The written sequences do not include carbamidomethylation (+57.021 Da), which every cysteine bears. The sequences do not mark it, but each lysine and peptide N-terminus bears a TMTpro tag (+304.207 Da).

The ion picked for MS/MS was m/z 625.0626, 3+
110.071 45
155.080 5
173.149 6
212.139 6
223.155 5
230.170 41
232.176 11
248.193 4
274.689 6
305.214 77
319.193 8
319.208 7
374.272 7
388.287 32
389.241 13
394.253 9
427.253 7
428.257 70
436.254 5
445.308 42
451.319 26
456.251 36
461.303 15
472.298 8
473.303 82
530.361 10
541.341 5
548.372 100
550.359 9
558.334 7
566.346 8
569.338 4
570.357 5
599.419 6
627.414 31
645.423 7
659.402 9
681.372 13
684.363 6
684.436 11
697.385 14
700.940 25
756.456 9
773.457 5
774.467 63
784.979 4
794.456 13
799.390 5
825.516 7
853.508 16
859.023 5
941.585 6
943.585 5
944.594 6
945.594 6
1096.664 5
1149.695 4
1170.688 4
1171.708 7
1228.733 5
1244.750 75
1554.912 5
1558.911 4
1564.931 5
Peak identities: 451.319 is y1; 548.372 is y2; 274.689 is y2 2+; 645.423 is y3; 774.467 is y4; 550.359 is b5 2+; 530.361 is y2-H2O; 627.414 is y3-H2O; 756.456 is y4-H2O; 853.508 is y5-H2O; 427.253 is y5-H2O 2+; 305.214 is whole tag
Peptide call: AKPPPEPPK (favoured); PAPPKPEPK (outside chance)
More than one peptide fits the precursor and some of the fragments.
Measured neutral mass: 1872.166 Da

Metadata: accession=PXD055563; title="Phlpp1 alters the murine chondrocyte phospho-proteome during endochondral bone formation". The sample was prepared from Mus musculus. Experimental condition: material: chondrocytes; extract: total protein (unenriched); fraction: 01. Digested with trypsin. Spectra were acquired on Orbitrap Fusion Lumos.